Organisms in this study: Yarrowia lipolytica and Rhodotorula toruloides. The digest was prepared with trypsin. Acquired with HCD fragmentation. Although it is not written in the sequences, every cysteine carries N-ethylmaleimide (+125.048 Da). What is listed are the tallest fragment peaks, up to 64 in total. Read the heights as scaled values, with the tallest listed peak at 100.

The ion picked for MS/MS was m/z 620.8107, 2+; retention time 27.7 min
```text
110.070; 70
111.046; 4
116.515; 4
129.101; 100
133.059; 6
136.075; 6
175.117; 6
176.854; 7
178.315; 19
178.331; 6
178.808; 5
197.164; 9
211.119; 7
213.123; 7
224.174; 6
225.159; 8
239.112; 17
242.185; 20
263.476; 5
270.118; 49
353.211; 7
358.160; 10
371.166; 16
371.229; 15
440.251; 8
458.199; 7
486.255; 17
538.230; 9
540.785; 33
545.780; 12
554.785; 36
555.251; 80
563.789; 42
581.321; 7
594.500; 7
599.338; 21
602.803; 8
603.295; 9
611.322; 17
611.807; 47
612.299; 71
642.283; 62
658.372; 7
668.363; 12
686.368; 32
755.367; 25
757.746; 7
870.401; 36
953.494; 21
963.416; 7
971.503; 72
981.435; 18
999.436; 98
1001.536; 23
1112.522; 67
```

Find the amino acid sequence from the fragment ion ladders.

Precursor: m/z 620.8107; charge: 2+; neutral mass: 1239.607 Da.

y ions, from the C-terminus, starting at water plus a proton (19.018):
y1 133.059: +114.041 = N
y2 270.118: +137.059 = H
y3 371.166: +101.048 = T
y4 458.199: +87.033 = S
y5 555.251: +97.052 = P
y6 642.283: +87.032 = S
y7 755.367: +113.084 = L/I
y8 870.401: +115.034 = D
y9 999.436: +129.035 = E
y10 1112.522: +113.086 = L/I
Spacing between the final y ion and MH+: 128.09 = K

With a proton (1.007) as the starting point, the b ladder from the N-terminus reads:
b2 242.185: +241.178 = possibly K + L/I
b3 371.229: +129.044 = E
b4 486.255: +115.026 = D
b5 599.338: +113.083 = L/I
b6 686.368: +87.030 = S
b? 971.503: +285.135 = possibly E + R, or V + W
From the end of the b ladder to the whole peptide (MH+, less water): 251.10 = possibly H + N

The matching peptide is KLEDLSPSTHN; 1239.610 Da is its calculated mass. Telling L from I takes more than these masses.

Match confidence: 99%
Ion assignments:
110.07 → imm H
133.06 → y(1)
211.12 → TH-28 internal
224.17 → b(2)-18
225.16 → b(2)-17
239.11 → TH internal
242.19 → b(2)
270.12 → y(2)
358.16 → LED internal
371.17 → y(3)
371.23 → b(3)
458.20 → y(4)
486.26 → b(4)
538.23 → y(5)-17
545.78 → b(10)-18^2
554.79 → b(10)^2
555.25 → y(5)
599.34 → b(5)
611.81 → precursor-18^2
612.30 → precursor-17^2
642.28 → y(6)
658.37 → a(6)
668.36 → b(6)-18
686.37 → b(6)
755.37 → y(7)
870.40 → y(8)
953.49 → b(9)-18
971.50 → b(9)
999.44 → y(9)
1112.52 → y(10)